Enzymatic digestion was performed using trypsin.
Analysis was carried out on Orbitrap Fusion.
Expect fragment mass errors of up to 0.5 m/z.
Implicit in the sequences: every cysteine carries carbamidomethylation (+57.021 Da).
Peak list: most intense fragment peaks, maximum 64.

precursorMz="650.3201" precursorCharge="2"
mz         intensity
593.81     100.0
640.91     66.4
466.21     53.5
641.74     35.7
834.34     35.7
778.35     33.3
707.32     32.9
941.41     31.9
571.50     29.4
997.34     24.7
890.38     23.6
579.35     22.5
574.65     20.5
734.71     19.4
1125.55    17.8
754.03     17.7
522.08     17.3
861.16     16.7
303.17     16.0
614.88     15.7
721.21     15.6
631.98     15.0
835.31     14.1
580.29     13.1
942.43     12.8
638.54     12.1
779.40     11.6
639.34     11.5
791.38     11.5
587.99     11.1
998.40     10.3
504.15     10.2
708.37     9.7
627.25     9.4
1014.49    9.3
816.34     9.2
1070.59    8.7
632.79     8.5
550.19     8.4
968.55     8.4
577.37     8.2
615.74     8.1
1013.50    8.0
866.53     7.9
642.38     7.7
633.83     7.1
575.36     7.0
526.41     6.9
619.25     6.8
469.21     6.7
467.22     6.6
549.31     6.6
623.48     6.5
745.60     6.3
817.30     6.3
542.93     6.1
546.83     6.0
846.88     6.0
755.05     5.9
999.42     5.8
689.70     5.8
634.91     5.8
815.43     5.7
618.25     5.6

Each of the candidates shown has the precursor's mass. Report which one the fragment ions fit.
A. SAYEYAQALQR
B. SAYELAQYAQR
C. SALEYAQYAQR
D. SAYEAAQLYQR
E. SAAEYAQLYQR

Choice E (SAAEYAQLYQR). Matched b and y ions by option: 5 for A, 5 for B, 5 for C, 11 for D and 13 for E.

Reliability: firm
Identified fragments:
mz,ion
303.17,y2
466.21,y3
579.35,y4
707.32,y5
778.35,y6
941.41,y7
1070.59,y8
571.50,y9²⁺
522.08,b5
721.21,b7
834.34,b8
997.34,b9
1125.55,b10
504.15,b5-H2O
816.34,b8-H2O
640.91,precursor-H2O²⁺
467.22,y3 13C
708.37,y5 13C
779.40,y6 13C
835.31,b8 13C
942.43,y7 13C
998.40,b9 13C